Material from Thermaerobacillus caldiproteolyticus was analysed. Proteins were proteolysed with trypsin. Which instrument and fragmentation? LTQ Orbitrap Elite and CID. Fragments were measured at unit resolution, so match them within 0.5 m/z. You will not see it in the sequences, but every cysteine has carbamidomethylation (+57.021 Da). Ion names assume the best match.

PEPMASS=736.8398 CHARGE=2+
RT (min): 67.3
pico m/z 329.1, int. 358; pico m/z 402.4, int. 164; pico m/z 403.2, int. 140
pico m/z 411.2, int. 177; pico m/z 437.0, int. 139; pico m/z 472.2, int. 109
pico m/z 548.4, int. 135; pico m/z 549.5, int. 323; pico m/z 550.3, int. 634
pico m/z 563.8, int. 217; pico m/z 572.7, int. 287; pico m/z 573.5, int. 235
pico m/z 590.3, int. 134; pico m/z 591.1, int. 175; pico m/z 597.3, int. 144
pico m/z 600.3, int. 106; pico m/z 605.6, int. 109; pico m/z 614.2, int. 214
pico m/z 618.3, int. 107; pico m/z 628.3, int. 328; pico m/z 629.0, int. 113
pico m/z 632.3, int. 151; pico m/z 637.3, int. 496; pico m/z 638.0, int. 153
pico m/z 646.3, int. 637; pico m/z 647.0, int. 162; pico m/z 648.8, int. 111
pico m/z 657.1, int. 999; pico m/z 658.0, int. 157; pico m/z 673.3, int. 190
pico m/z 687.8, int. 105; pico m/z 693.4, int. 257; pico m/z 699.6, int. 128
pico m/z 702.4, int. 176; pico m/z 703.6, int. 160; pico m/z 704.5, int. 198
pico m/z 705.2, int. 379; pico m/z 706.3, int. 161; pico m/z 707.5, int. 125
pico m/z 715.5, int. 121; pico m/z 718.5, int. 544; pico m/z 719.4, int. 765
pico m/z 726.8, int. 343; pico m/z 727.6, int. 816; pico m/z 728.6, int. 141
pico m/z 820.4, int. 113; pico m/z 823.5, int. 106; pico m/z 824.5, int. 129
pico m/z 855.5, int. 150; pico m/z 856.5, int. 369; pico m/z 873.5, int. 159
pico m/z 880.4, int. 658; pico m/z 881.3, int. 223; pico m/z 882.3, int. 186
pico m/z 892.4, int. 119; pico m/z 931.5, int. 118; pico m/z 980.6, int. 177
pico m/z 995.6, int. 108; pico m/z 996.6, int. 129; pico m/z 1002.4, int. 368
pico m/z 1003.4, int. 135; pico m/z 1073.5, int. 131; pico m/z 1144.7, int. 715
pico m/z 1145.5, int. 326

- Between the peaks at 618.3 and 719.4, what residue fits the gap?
  The residue mass of threonine (T) is 101.0, which matches the gap of 101.1.

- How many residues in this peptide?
  14 residues in total.

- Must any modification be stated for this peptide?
  Yes. On the peptide: oxidation on M10.

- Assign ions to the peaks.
  y2 +FY	329.1
y5 +M[Oxidation]AA	618.3
y6 +T	719.4
y8 +GP	873.5
b5	472.2
b6 +K	600.3
b7 +G	657.1
b9 +PT	855.5
b10 +M[Oxidation]	1002.4
b11 +A	1073.5
b12 +A	1144.7
b13++ +F	646.3
p-H2O++	727.6
b7 13C	658.0
b10 13C	1003.4
b12 13C	1145.5

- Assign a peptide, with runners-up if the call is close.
  GAIDDKGPTM[Oxidation]AAFY (0.99)

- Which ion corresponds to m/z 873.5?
  The ion y8 gives the peak at m/z 873.5; it corresponds to the last 8 residues (GPTMAAFY), charge 1+.

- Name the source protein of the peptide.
  Succinyl-diaminopimelate desuccinylase (HNR31_000615, A0A7W0BXB9), residues 116 to 129.

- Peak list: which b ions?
  b5, b6, b7, b9, b10, b11, b12 and b13.

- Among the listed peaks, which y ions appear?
  y2, y5, y6 and y8.